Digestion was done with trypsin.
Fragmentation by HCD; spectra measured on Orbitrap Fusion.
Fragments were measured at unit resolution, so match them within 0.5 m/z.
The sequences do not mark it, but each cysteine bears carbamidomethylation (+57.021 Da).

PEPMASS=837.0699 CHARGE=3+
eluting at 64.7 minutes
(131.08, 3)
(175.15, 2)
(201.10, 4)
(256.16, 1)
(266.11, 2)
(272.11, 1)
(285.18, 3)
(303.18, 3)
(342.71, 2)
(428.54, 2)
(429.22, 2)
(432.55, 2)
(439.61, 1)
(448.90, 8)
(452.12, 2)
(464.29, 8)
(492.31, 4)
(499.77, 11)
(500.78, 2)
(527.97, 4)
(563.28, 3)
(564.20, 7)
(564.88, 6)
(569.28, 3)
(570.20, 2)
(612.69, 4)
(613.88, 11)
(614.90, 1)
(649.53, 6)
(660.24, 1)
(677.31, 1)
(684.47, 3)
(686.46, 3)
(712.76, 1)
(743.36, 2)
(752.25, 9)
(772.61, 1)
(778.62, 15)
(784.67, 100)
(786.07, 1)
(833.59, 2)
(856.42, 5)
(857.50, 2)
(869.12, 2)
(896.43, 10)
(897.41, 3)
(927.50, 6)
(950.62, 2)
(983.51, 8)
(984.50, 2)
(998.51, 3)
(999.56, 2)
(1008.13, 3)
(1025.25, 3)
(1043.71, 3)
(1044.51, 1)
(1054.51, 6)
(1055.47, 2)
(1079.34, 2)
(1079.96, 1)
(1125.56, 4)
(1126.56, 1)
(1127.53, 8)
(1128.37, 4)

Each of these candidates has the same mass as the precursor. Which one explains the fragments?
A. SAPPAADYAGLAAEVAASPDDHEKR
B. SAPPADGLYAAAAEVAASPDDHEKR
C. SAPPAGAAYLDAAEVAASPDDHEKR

A
Totals of matched b and y ions: 26 for A, 22 for B and 23 for C.

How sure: 0.99
Assigned peaks: 175.15: y1, 303.18: y2, 569.28: y4, 896.43: y7, 448.90: y7++, 983.51: y8, 492.31: y8++, 1054.51: y9, 527.97: y9++, 1125.56: y10, 563.28: y10++, 833.59: y16++, 1008.13: y19++, 1043.71: y20++, 1079.34: y21++, 1127.53: y22++, 752.25: y22+++, 784.67: y23+++, 778.62: y23-H2O+++, 131.08: a2, 897.41: y7 isotope, 984.50: y8 isotope, 1055.47: y9 isotope, 1126.56: y10 isotope